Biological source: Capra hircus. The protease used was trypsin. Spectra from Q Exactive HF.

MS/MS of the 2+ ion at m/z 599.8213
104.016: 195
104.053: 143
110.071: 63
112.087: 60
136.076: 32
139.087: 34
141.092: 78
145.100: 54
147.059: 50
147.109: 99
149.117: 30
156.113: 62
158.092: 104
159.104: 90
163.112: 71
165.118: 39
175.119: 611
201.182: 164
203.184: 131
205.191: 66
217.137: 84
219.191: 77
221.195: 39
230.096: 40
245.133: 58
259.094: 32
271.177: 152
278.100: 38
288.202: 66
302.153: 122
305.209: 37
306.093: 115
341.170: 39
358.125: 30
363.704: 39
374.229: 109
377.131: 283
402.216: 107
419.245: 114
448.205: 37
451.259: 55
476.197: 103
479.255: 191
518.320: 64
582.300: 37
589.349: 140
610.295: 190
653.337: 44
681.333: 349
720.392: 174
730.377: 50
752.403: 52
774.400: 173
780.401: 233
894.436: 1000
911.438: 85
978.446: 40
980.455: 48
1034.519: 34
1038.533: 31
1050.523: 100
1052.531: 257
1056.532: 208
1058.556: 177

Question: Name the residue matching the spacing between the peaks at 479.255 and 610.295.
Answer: The residue mass of methionine (M) is 131.040, which matches the gap of 131.040.

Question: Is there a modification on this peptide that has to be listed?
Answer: Yes. What should be reported: an iTRAQ 8-plex tag on the N-terminus and propionamide on C1.

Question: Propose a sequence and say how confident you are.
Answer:
- [iTRAQ8plex]-C[Propionamide]MAVMLR: probable, 90%

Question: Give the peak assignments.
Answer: 104.053 immonium M; 112.087 immonium R-NH3; 158.092 y1-NH3; 175.119 y1; 271.177 y2-NH3; 288.202 y2; 302.153 internal MAV; 305.209 whole tag; 402.216 y3-NH3; 419.245 y3; 451.259 a1; 479.255 b1; 518.320 y4; 582.300 a2; 589.349 y5; 610.295 b2; 653.337 a3; 681.333 b3; 720.392 y6; 752.403 a4; 780.401 b4; 911.438 b5

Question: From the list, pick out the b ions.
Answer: b1, b2, b3, b4 and b5.

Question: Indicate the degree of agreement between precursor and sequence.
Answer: Calculated m/z 599.8242 implies an error of -4.9 ppm.

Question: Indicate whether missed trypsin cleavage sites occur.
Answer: No missed cleavages.

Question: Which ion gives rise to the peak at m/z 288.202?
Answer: Peak m/z 288.202 -> y2: the last 2 residues (LR), charge 1+.